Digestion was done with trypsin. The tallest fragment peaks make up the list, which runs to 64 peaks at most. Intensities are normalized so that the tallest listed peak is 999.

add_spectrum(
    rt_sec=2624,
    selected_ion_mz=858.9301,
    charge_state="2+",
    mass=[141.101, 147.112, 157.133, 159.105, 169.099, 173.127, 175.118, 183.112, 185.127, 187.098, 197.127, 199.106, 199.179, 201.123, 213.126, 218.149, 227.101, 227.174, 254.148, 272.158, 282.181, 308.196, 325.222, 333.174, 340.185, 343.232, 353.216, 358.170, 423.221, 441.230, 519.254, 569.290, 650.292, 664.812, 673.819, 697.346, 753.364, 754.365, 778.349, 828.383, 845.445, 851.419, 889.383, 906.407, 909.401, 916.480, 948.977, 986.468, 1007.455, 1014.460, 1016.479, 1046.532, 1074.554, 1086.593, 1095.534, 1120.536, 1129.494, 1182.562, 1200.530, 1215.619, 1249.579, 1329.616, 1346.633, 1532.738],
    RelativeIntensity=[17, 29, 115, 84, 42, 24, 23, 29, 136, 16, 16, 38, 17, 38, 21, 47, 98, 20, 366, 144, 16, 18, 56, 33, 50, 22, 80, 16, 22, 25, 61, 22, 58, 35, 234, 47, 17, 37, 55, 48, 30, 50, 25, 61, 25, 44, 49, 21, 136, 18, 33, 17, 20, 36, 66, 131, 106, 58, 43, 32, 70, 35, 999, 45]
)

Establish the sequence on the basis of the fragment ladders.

The uncharged mass of the precursor at m/z 858.9301 (2+) is 1715.846 Da.

Stepping through the y ions from the C-terminus, beginning from water plus a proton (19.018):
y1 147.112: +128.094 = K
y2 218.149: +71.037 = A
y3 333.174: +115.025 = D
y4 519.254: +186.080 = W
y5 650.292: +131.038 = M
y6 778.349: +128.057 = Q
y7 906.407: +128.058 = Q
y8 1007.455: +101.048 = T
y9 1120.536: +113.081 = L/I
y10 1249.579: +129.043 = E
y11 1346.633: +97.054 = P
y13 1532.738: +186.105 = maybe S + V; order not shown
Step from the last y ion to MH+: 184.11 = maybe A + L/I; order not shown

b series | from N-terminus | start H+ (1.007):
b2 185.127: +184.120 = maybe A + L/I; order not shown
b3 272.158: +87.031 = S

Joining the ladders at b 272.158 and y 1346.633: 99.07 = V

Sequence with mass gaps: {184.120}SVPELTQQMWDAK. Leu and Ile weigh the same, so both are written L.

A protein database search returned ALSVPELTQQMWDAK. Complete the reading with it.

184.120: AL, 184.121 by calculation
Peptide mass: 1715.855 Da (calculated).

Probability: 99%
Labelled peaks: 147.112 (y1) | 218.149 (y2) | 333.174 (y3) | 519.254 (y4) | 650.292 (y5) | 778.349 (y6) | 906.407 (y7) | 1007.455 (y8) | 1120.536 (y9) | 1249.579 (y10) | 1346.633 (y11) | 673.819 (y11^2) | 1532.738 (y13) | 185.127 (b2) | 272.158 (b3) | 201.123 (y2-NH3) | 889.383 (y7-NH3) | 1329.616 (y11-NH3) | 664.812 (y11-H2O^2) | 254.148 (b3-H2O) | 353.216 (b4-H2O) | 157.133 (a2) | 197.127 (int VP) | 199.106 (int PE-CO) | 227.101 (int PE) | 340.185 (int PEL) | 358.170 (int TQQ) | 441.230 (int PELT) | 569.290 (int PELTQ) | 697.346 (int PELTQQ)